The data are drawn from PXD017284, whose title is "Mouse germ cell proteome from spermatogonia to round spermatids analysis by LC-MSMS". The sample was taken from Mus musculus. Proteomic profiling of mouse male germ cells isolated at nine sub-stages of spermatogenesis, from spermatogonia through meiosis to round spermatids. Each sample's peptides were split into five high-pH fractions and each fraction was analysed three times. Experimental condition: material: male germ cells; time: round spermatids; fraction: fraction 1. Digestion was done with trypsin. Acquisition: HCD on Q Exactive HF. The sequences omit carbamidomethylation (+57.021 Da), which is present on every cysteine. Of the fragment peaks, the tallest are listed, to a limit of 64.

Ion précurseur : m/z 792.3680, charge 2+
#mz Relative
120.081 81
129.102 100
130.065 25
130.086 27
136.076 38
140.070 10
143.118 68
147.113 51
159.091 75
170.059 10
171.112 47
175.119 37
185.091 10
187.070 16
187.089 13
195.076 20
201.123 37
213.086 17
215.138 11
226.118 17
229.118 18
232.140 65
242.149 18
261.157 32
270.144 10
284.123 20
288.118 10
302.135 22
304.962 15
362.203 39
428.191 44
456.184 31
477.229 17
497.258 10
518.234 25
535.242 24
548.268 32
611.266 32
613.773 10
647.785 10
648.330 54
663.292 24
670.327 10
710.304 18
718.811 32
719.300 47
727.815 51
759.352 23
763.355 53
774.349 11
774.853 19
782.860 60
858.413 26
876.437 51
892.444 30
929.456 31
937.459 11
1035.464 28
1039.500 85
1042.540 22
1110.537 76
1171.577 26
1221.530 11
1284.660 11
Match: ETGWAYLDLSTN(deam)GR (0.98)
Precursor mass error: -3.1 ppm
Backbone bonds with an ion: 9 of 13
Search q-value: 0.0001
Precursor neutral mass: 1582.721 Da
Stretches of unproven order: E1-G3, S10-N12
Peak identities: 175.119 -> y_1 | 232.140 -> y_2 | 535.242 -> y_5 | 648.330 -> y_6 | 763.355 -> y_7 | 876.437 -> y_8 | 1039.500 -> y_9 | 1110.537 -> y_10 | 288.118 -> b_3 | 213.086 -> b_2-H2O | 456.184 -> b_4-H2O | 136.076 -> immonium Y | 159.091 -> immonium W